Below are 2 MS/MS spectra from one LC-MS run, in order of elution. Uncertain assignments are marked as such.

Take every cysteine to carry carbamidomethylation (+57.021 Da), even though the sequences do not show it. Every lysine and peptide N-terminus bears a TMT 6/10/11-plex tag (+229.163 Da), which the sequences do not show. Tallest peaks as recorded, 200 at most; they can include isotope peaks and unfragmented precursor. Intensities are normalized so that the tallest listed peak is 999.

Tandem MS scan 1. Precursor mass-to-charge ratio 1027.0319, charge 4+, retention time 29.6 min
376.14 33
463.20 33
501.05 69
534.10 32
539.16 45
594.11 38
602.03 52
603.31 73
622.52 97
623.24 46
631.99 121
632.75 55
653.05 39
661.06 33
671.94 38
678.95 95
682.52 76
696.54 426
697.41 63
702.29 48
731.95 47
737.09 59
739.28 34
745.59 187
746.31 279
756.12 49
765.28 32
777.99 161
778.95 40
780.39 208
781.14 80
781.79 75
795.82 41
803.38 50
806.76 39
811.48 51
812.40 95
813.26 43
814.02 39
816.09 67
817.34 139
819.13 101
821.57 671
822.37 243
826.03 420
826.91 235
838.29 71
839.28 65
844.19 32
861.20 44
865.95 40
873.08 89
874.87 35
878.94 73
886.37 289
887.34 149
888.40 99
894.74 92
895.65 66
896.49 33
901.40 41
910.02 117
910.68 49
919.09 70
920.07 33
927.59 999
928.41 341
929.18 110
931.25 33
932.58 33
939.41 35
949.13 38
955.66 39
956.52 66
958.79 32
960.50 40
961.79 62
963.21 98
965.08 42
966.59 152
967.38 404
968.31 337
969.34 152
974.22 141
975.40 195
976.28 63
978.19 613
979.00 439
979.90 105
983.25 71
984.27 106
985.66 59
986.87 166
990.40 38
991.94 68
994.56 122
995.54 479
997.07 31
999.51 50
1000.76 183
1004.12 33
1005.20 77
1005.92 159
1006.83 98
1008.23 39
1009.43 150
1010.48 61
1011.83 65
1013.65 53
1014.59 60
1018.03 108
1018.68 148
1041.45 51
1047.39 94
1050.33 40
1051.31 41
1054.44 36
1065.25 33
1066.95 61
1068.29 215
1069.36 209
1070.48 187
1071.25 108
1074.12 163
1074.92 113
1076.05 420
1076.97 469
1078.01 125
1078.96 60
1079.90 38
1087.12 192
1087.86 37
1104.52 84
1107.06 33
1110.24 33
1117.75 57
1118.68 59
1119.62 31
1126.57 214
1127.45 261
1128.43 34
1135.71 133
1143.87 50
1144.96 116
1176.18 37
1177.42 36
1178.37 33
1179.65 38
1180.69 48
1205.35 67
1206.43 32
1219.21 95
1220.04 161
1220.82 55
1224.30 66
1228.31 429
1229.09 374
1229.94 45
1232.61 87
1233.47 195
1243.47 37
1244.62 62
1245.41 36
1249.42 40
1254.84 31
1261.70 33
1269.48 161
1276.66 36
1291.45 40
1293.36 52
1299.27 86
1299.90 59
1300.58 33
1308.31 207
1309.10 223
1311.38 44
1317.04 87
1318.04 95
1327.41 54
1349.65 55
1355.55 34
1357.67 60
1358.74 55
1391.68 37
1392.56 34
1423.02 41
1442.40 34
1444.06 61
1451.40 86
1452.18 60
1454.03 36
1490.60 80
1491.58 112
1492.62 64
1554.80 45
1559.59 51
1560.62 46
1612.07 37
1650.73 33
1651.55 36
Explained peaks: 376.14 (y1), 463.20 (y2), 622.52 (y8^2), 631.99 (b9^2), 678.95 (y9^2), 696.54 (b10^2), 702.29 (y5), 739.28 (b4), 777.99 (y11^2), 819.13 (y19^3), 821.57 (y12^2), 826.03 (b12^2), 838.29 (b5), 886.37 (y7), 887.34 (y7 iso1), 910.02 (b14^2), 927.59 (y14^2), 967.38 (b6 or b15^2), 978.19 (y15^2), 1076.05 (b16^2), 1087.12 (y16^2), 1126.57 (b17^2), 1228.31 (y19^2), 1232.61 (b19^2), 1308.31 (y20^2), 1391.68 (b10), 1392.56 (b10 iso1), 1490.60 (b11), 1554.80 (y11), 1650.73 (b12), 1651.55 (b12 iso1)
Candidates, best first:
- AFQYVETHGEVCPANW(diox)TPDSPTIKPSPAASK, probability 90%

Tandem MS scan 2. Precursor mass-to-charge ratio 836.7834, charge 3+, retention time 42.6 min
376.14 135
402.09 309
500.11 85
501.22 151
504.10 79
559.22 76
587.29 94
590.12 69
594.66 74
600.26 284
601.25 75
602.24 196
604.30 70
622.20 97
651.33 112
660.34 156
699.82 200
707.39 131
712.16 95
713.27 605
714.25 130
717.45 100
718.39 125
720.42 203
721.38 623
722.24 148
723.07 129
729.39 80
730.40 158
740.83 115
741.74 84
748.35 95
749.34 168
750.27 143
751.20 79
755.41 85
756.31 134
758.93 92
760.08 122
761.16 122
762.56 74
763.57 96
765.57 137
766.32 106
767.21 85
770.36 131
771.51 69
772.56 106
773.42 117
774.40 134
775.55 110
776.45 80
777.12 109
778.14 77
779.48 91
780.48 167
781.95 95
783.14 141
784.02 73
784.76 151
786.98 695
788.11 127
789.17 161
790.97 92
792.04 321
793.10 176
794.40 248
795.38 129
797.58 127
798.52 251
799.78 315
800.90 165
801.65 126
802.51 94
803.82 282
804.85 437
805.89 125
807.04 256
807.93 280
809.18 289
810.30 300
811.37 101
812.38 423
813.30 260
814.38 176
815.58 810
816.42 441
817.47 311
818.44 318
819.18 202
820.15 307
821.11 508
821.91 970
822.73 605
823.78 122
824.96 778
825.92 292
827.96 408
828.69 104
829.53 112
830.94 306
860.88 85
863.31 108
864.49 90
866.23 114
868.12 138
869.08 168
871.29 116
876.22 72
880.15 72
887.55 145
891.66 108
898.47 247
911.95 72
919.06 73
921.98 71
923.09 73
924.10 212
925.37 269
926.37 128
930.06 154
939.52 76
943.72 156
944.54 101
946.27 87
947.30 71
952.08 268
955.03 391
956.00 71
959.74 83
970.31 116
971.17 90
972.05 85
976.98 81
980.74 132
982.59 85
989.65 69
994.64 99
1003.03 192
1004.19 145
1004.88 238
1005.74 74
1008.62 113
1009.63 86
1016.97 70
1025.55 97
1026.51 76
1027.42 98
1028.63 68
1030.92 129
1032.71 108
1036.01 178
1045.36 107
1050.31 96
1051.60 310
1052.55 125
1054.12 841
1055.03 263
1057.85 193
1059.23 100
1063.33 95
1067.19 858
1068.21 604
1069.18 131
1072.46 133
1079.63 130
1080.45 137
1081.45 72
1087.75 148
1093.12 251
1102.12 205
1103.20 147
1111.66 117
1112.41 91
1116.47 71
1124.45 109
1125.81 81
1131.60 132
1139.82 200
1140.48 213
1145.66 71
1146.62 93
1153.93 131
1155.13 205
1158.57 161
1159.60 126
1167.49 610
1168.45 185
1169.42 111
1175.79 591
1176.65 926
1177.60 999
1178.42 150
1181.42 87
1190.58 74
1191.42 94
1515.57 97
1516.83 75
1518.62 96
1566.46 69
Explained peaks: 402.09 (b2), 501.22 (b3), 504.10 (y4-NH3), 600.26 (b4), 601.25 (b4 iso1), 622.20 (y5), 713.27 (b5 or y12^2), 721.38 (b11^2), 792.04 (y14^2), 798.52 (b13^2), 812.38 (b6), 813.30 (b6 iso1), 830.94 (precursor-H2O^3), 898.47 (y16^2), 925.37 (b7), 926.37 (b7 iso1), 955.03 (y17^2), 970.31 (y9), 971.17 (y9 iso1), 994.64 (b17^2), 1051.60 (b18^2), 1054.12 (y19^2), 1067.19 (y10), 1068.21 (y10 iso1), 1102.12 (b19^2), 1111.66 (y20^2), 1167.49 (b20^2)
Candidates, best first:
- GDVVIVLTGW(ox)RPGSGFTNTMR, probability 70%
- another sequence or form, probability 30%

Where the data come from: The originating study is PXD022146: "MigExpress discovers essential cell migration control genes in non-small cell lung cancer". The sample material stems from Homo sapiens. Proteomes of 54 non-small cell lung cancer cell lines, classed by measured migration speed, were profiled to find genes whose expression differs between fast- and slow-migrating cells. Cell lines were multiplexed with TMT10plex together with a pooled reference, and each plex was fractionated before LC-MS. The sample: material: cultured cells (cell lysate); medium: RPMI with 10% FBS. Protease: trypsin. Fragmentation was carried out by CID, with Orbitrap Fusion Lumos as the instrument. Fragments were measured at unit resolution, so match them within 0.5 m/z.